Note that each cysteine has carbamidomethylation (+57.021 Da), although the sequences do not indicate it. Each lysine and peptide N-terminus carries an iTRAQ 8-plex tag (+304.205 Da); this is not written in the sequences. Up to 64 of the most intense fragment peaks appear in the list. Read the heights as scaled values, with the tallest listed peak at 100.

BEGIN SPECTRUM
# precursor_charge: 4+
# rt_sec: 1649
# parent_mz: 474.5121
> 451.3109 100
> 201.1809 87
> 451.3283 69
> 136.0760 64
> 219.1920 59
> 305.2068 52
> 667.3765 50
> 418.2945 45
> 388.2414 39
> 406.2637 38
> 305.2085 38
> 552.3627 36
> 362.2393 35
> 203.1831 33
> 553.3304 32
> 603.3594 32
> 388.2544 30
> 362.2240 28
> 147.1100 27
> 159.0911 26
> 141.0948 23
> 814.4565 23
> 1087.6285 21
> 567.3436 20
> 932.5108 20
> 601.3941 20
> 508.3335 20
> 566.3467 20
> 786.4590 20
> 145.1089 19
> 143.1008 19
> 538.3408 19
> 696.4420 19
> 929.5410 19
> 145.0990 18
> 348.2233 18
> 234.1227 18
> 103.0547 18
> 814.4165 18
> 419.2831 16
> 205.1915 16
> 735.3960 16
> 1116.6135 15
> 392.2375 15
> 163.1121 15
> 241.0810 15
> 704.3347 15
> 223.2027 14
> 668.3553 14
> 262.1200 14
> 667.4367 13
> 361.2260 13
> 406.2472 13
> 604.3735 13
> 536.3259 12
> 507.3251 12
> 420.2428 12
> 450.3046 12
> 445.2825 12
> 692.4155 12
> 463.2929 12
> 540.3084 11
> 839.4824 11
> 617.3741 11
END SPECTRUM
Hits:
1. TFNFLEEGTTK - confident
Modified residues: only the fixed ones
Formula: C72[13C]14H135N19[15N]2O26
Mass error: -5.5 ppm
Backbone bonds with an ion: 6 of 10
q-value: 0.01
Protein match: Uncharacterized protein (Ahy_A01g000080, A0A445EJD7)
Protein positions: 139-149
Residues the ladder does not order: F4-E6, E7-T9
Explained peaks: 451.3109 y1; 667.3765 b3; 406.2637 b1; 552.3627 y2; 553.3304 b2; 420.2428 y5++; 692.4155 y4-H2O; 839.4824 y5

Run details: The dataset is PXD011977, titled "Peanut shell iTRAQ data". The sample comes from Arachis hypogaea. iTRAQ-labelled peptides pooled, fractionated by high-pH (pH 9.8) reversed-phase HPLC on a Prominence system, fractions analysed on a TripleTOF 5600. Recorded for this sample: run type: fraction series; material: shell; extract: high-pH reversed-phase peptide fraction; itraq channels: mixed treatment conditions. The sample was digested using trypsin. The instrument was TripleTOF 5600.